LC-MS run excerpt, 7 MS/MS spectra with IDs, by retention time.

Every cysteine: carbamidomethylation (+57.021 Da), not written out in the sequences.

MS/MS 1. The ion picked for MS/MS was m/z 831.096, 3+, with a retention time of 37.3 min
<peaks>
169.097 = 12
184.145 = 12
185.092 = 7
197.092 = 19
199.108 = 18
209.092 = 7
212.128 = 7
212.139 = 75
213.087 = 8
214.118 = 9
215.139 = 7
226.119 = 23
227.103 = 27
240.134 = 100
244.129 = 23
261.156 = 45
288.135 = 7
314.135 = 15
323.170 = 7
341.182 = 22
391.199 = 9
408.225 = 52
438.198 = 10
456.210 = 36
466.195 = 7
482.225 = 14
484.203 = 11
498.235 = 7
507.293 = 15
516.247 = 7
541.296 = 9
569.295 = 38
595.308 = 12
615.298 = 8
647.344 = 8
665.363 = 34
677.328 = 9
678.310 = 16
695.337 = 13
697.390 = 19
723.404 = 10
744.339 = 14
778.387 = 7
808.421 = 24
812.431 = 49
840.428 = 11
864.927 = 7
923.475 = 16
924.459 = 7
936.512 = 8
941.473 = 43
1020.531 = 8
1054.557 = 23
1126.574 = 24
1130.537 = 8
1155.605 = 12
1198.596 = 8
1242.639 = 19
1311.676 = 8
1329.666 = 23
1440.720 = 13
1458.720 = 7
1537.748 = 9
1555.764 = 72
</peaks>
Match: [+26.0157]-VNPDKDLKPESSTLEFGTVFNK
Reliability: probable
Modifications: an acetaldehyde adduct on the N-terminus
Organism: Flavobacterium johnsoniae
Ion assignments:
<peaks>
169.097 = 12 (?)
184.145 = 12 (?)
185.092 = 7 (internal-PD-28)
197.092 = 19 (?)
199.108 = 18 (internal-PE-28)
209.092 = 7 (internal-PE-18)
212.128 = 7 (?)
212.139 = 75 (a2)
213.087 = 8 (internal-PD)
214.118 = 9 (?)
215.139 = 7 (internal-TL)
226.119 = 23 (?)
227.103 = 27 (internal-PE)
240.134 = 100 (b2)
244.129 = 23 (y2-17)
261.156 = 45 (y2)
288.135 = 7 (?)
314.135 = 15 (internal-PES)
323.170 = 7 (?)
341.182 = 22 (internal-PDK)
391.199 = 9 (y3-17)
408.225 = 52 (y3)
438.198 = 10 (?)
456.210 = 36 (internal-PDKD)
466.195 = 7 (?)
482.225 = 14 (?)
484.203 = 11 (?)
498.235 = 7 (?)
507.293 = 15 (y4)
516.247 = 7 (?)
541.296 = 9 (?)
569.295 = 38 (internal-PDKDL)
595.308 = 12 (?)
615.298 = 8 (internal-PESSTL)
647.344 = 8 (?)
665.363 = 34 (y6)
677.328 = 9 (b6-18)
678.310 = 16 (b6-17)
695.337 = 13 (b6)
697.390 = 19 (internal-PDKDLK)
723.404 = 10 (?)
744.339 = 14 (?)
778.387 = 7 (y14^2)
808.421 = 24 (b7)
812.431 = 49 (y7)
840.428 = 11 (b15^2)
864.927 = 7 (?)
923.475 = 16 (?)
924.459 = 7 (?)
936.512 = 8 (b8)
941.473 = 43 (y8)
1020.531 = 8 (y18^2)
1054.557 = 23 (y9)
1126.574 = 24 (y20^2)
1130.537 = 8 (?)
1155.605 = 12 (y10)
1198.596 = 8 (?)
1242.639 = 19 (y11)
1311.676 = 8 (?)
1329.666 = 23 (y12)
1440.720 = 13 (?)
1458.720 = 7 (y13)
1537.748 = 9 (y14-18)
1555.764 = 72 (y14)
</peaks>

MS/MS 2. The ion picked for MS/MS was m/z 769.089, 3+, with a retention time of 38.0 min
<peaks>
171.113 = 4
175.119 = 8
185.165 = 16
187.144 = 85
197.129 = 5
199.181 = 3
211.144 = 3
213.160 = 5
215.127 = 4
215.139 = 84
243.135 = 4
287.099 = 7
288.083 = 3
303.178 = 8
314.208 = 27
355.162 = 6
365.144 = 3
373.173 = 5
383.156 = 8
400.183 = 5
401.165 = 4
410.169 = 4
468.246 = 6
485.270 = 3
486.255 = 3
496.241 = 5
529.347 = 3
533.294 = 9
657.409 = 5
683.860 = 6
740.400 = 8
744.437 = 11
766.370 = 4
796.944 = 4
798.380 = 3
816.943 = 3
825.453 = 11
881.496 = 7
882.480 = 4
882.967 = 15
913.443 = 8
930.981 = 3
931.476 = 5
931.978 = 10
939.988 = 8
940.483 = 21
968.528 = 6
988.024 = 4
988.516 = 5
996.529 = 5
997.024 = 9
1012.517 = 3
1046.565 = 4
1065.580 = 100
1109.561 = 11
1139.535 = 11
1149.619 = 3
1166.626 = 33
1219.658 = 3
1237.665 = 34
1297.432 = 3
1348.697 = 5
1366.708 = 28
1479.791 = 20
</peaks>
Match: TIVINN[+0.9840]GLLEATPSHSQLIQR
Reliability: probable
Other possibilities: TIVIN[+0.9840]NGLLEATPSHSQLIQR (outside chance)
Positional isomers that this scan does not fully resolve.
Modifications: deamidation on N6
Molecular formula: C100H169N29O33
Organism: Flavobacterium johnsoniae
Ion assignments for the first candidate:
<peaks>
171.113 = 4 (internal-GL)
175.119 = 8 (y1)
185.165 = 16 (internal-IV-28)
187.144 = 85 (a2)
197.129 = 5 (b2-18)
199.181 = 3 (?)
211.144 = 3 (?)
213.160 = 5 (internal-IV)
215.127 = 4 (?)
215.139 = 84 (b2)
243.135 = 4 (internal-LE)
287.099 = 7 (internal-NN[+0.9840]G)
288.083 = 3 (?)
303.178 = 8 (y2)
314.208 = 27 (b3)
355.162 = 6 (?)
365.144 = 3 (?)
373.173 = 5 (?)
383.156 = 8 (?)
400.183 = 5 (internal-INN[+0.9840]G)
401.165 = 4 (?)
410.169 = 4 (?)
468.246 = 6 (?)
485.270 = 3 (?)
486.255 = 3 (?)
496.241 = 5 (?)
529.347 = 3 (y4)
533.294 = 9 (y9^2)
657.409 = 5 (y5)
683.860 = 6 (y12^2)
740.400 = 8 (y13^2)
744.437 = 11 (y6)
766.370 = 4 (?)
796.944 = 4 (y14^2)
798.380 = 3 (?)
816.943 = 3 (y15-17^2)
825.453 = 11 (y15^2)
881.496 = 7 (y7)
882.480 = 4 (?)
882.967 = 15 (y16^2)
913.443 = 8 (?)
930.981 = 3 (y17-18^2)
931.476 = 5 (y17-17^2)
931.978 = 10 (y17-17^2 isotope)
939.988 = 8 (y17^2)
940.483 = 21 (?)
968.528 = 6 (y8)
988.024 = 4 (y18-17^2)
988.516 = 5 (?)
996.529 = 5 (y18^2)
997.024 = 9 (y18^2 isotope)
1012.517 = 3 (?)
1046.565 = 4 (?)
1065.580 = 100 (y9)
1109.561 = 11 (?)
1139.535 = 11 (?)
1149.619 = 3 (?)
1166.626 = 33 (y10)
1219.658 = 3 (y11-18)
1237.665 = 34 (y11)
1297.432 = 3 (?)
1348.697 = 5 (y12-18)
1366.708 = 28 (y12)
1479.791 = 20 (y13)
</peaks>

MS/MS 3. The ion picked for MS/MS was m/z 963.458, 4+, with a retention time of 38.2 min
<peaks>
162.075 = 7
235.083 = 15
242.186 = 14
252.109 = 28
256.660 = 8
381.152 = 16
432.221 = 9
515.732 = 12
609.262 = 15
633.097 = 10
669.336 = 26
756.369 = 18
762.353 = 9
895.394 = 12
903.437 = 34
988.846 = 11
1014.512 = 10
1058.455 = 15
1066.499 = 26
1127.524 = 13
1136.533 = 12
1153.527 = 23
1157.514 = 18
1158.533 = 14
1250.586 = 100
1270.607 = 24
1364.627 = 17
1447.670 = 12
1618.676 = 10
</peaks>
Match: NHEVEANTYVLKPGDQFGGSQITNPSYFSPAYYR selected as M+1
Reliability: probable
Modifications: none
Molecular formula: C174H249N45O55
Organism: Flavobacterium johnsoniae
Ion assignments:
<peaks>
162.075 = 7 (?)
235.083 = 15 (b2-17)
242.186 = 14 (internal-LK)
252.109 = 28 (b2)
256.660 = 8 (?)
381.152 = 16 (b3)
432.221 = 9 (?)
515.732 = 12 (?)
609.262 = 15 (b5)
633.097 = 10 (?)
669.336 = 26 (y5)
756.369 = 18 (y6)
762.353 = 9 (?)
895.394 = 12 (b8)
903.437 = 34 (y7)
988.846 = 11 (?)
1014.512 = 10 (?)
1058.455 = 15 (b9)
1066.499 = 26 (y8)
1127.524 = 13 (b21-18^2)
1136.533 = 12 (b21^2)
1153.527 = 23 (y9)
1157.514 = 18 (b10)
1158.533 = 14 (?)
1250.586 = 100 (y10)
1270.607 = 24 (b11)
1364.627 = 17 (y11)
1447.670 = 12 (y12-18)
1618.676 = 10 (?)
</peaks>

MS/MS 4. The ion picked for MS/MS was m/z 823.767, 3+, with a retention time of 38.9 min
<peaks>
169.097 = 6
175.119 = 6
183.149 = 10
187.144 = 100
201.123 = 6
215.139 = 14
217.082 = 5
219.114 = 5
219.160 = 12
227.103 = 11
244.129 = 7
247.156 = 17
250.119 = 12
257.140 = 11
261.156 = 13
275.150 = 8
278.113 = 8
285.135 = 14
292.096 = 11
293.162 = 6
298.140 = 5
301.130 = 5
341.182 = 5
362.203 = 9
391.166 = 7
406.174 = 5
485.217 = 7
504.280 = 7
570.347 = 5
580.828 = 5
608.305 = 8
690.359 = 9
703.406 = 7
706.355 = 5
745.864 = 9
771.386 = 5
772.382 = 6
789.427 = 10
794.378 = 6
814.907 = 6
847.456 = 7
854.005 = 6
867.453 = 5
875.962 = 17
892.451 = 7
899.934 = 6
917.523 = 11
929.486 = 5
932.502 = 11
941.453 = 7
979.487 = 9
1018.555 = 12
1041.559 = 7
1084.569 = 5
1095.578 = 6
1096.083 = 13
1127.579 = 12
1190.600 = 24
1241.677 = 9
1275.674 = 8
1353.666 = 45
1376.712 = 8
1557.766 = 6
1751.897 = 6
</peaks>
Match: TISGM[+15.9949]VLGFAVTDDKKVWAAGGTK selected as M+1
Reliability: secure
Modifications: oxidation on M5
Molecular formula: C110H178N28O34S
Organism: Flavobacterium johnsoniae
Ion assignments:
<peaks>
169.097 = 6 (?)
175.119 = 6 (?)
183.149 = 10 (?)
187.144 = 100 (a2)
201.123 = 6 (?)
215.139 = 14 (b2)
217.082 = 5 (?)
219.114 = 5 (?)
219.160 = 12 (?)
227.103 = 11 (?)
244.129 = 7 (y6-17^2)
247.156 = 17 (?)
250.119 = 12 (?)
257.140 = 11 (?)
261.156 = 13 (?)
275.150 = 8 (?)
278.113 = 8 (?)
285.135 = 14 (?)
292.096 = 11 (internal-SGM[+15.9949])
293.162 = 6 (?)
298.140 = 5 (?)
301.130 = 5 (?)
341.182 = 5 (b4-18)
362.203 = 9 (y4)
391.166 = 7 (internal-SGM[+15.9949]V)
406.174 = 5 (?)
485.217 = 7 (?)
504.280 = 7 (y6)
570.347 = 5 (?)
580.828 = 5 (y11^2)
608.305 = 8 (?)
690.359 = 9 (y7)
703.406 = 7 (?)
706.355 = 5 (?)
745.864 = 9 (?)
771.386 = 5 (?)
772.382 = 6 (?)
789.427 = 10 (y8)
794.378 = 6 (?)
814.907 = 6 (?)
847.456 = 7 (y16^2)
854.005 = 6 (?)
867.453 = 5 (y17-17^2)
875.962 = 17 (y17^2)
892.451 = 7 (?)
899.934 = 6 (?)
917.523 = 11 (y9)
929.486 = 5 (?)
932.502 = 11 (y18^2)
941.453 = 7 (?)
979.487 = 9 (?)
1018.555 = 12 (?)
1041.559 = 7 (?)
1084.569 = 5 (?)
1095.578 = 6 (y22-64^2)
1096.083 = 13 (y22-64^2 isotope)
1127.579 = 12 (y22^2)
1190.600 = 24 (?)
1241.677 = 9 (?)
1275.674 = 8 (y12)
1353.666 = 45 (?)
1376.712 = 8 (y13)
1557.766 = 6 (?)
1751.897 = 6 (?)
</peaks>

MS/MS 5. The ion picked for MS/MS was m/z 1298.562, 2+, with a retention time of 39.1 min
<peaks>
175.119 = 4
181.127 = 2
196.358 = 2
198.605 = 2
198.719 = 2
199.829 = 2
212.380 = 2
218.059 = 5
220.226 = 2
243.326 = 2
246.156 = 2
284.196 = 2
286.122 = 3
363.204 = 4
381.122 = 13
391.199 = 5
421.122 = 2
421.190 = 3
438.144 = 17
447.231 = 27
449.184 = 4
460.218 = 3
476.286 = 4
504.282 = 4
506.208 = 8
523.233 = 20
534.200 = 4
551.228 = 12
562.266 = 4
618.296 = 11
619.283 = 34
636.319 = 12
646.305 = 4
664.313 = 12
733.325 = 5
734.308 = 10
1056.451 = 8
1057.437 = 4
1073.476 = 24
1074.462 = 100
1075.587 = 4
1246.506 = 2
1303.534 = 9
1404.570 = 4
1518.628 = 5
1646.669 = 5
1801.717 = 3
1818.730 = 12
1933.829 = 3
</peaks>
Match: CGYGILIGDQNTGGDPGWDGN[+0.9840]GGSAR selected as M+1
Reliability: probable
Modifications: deamidation on N21
Molecular formula: C107H159N33O41S
Organism: Flavobacterium johnsoniae
Ion assignments:
<peaks>
175.119 = 4 (y1)
181.127 = 2 (?)
196.358 = 2 (?)
198.605 = 2 (?)
198.719 = 2 (?)
199.829 = 2 (?)
212.380 = 2 (?)
218.059 = 5 (b2)
220.226 = 2 (?)
243.326 = 2 (?)
246.156 = 2 (y2)
284.196 = 2 (internal-GIL)
286.122 = 3 (?)
363.204 = 4 (?)
381.122 = 13 (b3)
391.199 = 5 (internal-GYGI)
421.122 = 2 (?)
421.190 = 3 (?)
438.144 = 17 (b4)
447.231 = 27 (y5)
449.184 = 4 (?)
460.218 = 3 (?)
476.286 = 4 (?)
504.282 = 4 (?)
506.208 = 8 (?)
523.233 = 20 (a5)
534.200 = 4 (?)
551.228 = 12 (b5)
562.266 = 4 (?)
618.296 = 11 (?)
619.283 = 34 (y7)
636.319 = 12 (a6)
646.305 = 4 (b6-18)
664.313 = 12 (b6)
733.325 = 5 (?)
734.308 = 10 (y8)
1056.451 = 8 (y11-18)
1057.437 = 4 (y11-17)
1073.476 = 24 (?)
1074.462 = 100 (y11)
1075.587 = 4 (?)
1246.506 = 2 (y13)
1303.534 = 9 (y14)
1404.570 = 4 (y15)
1518.628 = 5 (y16)
1646.669 = 5 (y17)
1801.717 = 3 (y19-17)
1818.730 = 12 (y19)
1933.829 = 3 (?)
</peaks>

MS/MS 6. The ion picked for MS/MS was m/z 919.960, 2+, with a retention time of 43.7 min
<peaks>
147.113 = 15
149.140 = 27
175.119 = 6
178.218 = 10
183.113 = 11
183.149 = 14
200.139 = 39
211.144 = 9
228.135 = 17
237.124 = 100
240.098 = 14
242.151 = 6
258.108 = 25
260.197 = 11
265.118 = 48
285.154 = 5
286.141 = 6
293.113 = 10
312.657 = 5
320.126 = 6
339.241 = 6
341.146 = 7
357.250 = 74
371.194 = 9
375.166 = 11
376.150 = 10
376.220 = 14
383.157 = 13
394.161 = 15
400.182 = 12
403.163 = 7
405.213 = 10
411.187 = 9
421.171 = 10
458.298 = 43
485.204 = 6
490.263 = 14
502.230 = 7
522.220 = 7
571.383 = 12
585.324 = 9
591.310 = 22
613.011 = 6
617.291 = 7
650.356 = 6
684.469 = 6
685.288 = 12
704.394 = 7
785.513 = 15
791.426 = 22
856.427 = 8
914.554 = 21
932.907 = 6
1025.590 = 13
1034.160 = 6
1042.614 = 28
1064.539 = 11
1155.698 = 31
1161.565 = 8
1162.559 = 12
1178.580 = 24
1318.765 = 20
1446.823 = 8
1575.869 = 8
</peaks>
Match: NLGDFINSWSITNTQK selected as M+1
Reliability: secure
Modifications: none
Molecular formula: C81H124N22O27
Organism: Flavobacterium johnsoniae
Ion assignments:
<peaks>
147.113 = 15 (y1)
149.140 = 27 (?)
175.119 = 6 (?)
178.218 = 10 (?)
183.113 = 11 (?)
183.149 = 14 (?)
200.139 = 39 (a2)
211.144 = 9 (?)
228.135 = 17 (b2)
237.124 = 100 (?)
240.098 = 14 (?)
242.151 = 6 (?)
258.108 = 25 (?)
260.197 = 11 (?)
265.118 = 48 (?)
285.154 = 5 (b3)
286.141 = 6 (internal-LGD)
293.113 = 10 (?)
312.657 = 5 (?)
320.126 = 6 (internal-GDF)
339.241 = 6 (?)
341.146 = 7 (?)
357.250 = 74 (?)
371.194 = 9 (?)
375.166 = 11 (?)
376.150 = 10 (?)
376.220 = 14 (y3)
383.157 = 13 (b4-17)
394.161 = 15 (?)
400.182 = 12 (b4)
403.163 = 7 (?)
405.213 = 10 (?)
411.187 = 9 (?)
421.171 = 10 (?)
458.298 = 43 (?)
485.204 = 6 (?)
490.263 = 14 (y4)
502.230 = 7 (?)
522.220 = 7 (?)
571.383 = 12 (?)
585.324 = 9 (?)
591.310 = 22 (y5)
613.011 = 6 (?)
617.291 = 7 (?)
650.356 = 6 (?)
684.469 = 6 (?)
685.288 = 12 (?)
704.394 = 7 (y6)
785.513 = 15 (?)
791.426 = 22 (y7)
856.427 = 8 (?)
914.554 = 21 (?)
932.907 = 6 (?)
1025.590 = 13 (?)
1034.160 = 6 (?)
1042.614 = 28 (?)
1064.539 = 11 (y9)
1155.698 = 31 (?)
1161.565 = 8 (y10-17)
1162.559 = 12 (y10-17 isotope)
1178.580 = 24 (y10)
1318.765 = 20 (?)
1446.823 = 8 (?)
1575.869 = 8 (?)
</peaks>

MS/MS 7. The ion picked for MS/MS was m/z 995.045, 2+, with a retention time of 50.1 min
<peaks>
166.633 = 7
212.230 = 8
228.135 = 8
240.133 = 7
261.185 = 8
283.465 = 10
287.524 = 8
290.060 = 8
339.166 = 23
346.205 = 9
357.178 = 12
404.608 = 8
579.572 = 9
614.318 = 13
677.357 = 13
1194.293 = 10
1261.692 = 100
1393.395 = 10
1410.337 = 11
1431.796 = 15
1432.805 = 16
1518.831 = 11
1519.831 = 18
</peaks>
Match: EINLSGLPFLQVTSSLGGR selected as M+1
Reliability: probable
Modifications: none
Molecular formula: C88H146N24O28
Organism: Flavobacterium johnsoniae
Ion assignments:
<peaks>
166.633 = 7 (?)
212.230 = 8 (?)
228.135 = 8 (internal-IN)
240.133 = 7 (?)
261.185 = 8 (?)
283.465 = 10 (?)
287.524 = 8 (?)
290.060 = 8 (?)
339.166 = 23 (b3-18)
346.205 = 9 (?)
357.178 = 12 (b3)
404.608 = 8 (?)
579.572 = 9 (?)
614.318 = 13 (b6)
677.357 = 13 (y7)
1194.293 = 10 (?)
1261.692 = 100 (y12)
1393.395 = 10 (?)
1410.337 = 11 (?)
1431.796 = 15 (y14)
1432.805 = 16 (y14 isotope)
1518.831 = 11 (y15)
1519.831 = 18 (y15 isotope)
</peaks>

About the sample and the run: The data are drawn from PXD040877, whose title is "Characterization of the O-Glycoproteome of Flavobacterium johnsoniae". The sample was sourced from Flavobacterium johnsoniae UW101. Sample conditions: strain: UW101; extract: SDS-PAGE gel bands, trypsin digest. Proteolytic enzyme: trypsin. The measurements were made on Orbitrap Fusion Lumos.